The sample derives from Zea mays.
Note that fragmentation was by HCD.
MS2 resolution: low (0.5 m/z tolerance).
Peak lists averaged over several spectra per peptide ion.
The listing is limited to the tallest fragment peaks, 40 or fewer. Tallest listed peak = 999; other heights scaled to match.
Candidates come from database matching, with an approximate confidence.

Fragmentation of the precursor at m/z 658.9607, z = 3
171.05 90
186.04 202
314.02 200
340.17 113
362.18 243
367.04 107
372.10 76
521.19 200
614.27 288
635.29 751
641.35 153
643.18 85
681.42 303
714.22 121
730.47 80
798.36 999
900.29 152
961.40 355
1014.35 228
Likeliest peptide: SPSEGGVGNDNYYDSASKK (confidence 90%)
Mods: none | Formula: C82H123N23O34
Marked peaks:
798.36,y7
635.29,y6
961.40,y8
681.42,y12²⁺
614.27,b7
362.18,y3
1014.35,b11
900.29,b10
643.18,a8